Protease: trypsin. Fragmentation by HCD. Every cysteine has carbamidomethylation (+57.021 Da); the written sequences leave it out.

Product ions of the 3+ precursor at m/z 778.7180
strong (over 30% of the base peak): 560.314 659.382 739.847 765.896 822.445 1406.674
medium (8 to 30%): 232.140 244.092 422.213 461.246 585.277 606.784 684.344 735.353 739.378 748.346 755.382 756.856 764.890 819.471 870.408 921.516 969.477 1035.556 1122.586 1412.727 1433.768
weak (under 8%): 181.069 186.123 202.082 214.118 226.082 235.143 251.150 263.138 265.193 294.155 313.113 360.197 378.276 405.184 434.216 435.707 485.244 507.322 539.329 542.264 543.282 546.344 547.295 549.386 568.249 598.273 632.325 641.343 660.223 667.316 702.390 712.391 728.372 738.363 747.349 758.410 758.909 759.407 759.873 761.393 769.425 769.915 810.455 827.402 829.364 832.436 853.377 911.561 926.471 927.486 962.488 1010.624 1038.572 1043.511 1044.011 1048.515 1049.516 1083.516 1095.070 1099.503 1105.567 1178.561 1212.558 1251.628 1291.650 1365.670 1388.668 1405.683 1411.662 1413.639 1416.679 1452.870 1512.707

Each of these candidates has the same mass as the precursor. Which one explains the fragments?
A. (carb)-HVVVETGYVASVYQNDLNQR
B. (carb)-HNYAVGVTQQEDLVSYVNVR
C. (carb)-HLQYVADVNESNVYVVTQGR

Choice C ((carb)-HLQYVADVNESNVYVVTQGR).

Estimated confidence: 99%
Peak labels: 181.07: b1, 186.12: VN-CO internal, 202.08: SN internal, 214.12: VN internal, 226.08: NE-H2O internal, 232.14: y2, 235.14: YV-CO internal, 244.09: NE internal, 263.14: YV internal, 294.16: b2, 360.20: y3, 405.18: b3-NH3, 422.21: b3, 435.71: b7^2, 461.25: y4, 485.24: b8^2, 542.26: b9^2, 543.28: y5-NH3, 560.31: y5, 568.25: b4-NH3, 585.28: b4, 598.27: b10-NH3^2, 606.78: b10^2, 659.38: y6, 667.32: b5-NH3, 684.34: b5, 748.35: b13-NH3^2, 755.38: b6, 756.86: b13^2, 822.45: y7, 853.38: b7-NH3, 870.41: b7, 921.52: y8, 969.48: b8, 1035.56: y9, 1083.52: b9, 1105.57: y10-NH3, 1122.59: y10, 1212.56: b10, 1251.63: y11, 1365.67: y12, 1413.64: b12, 1512.71: b13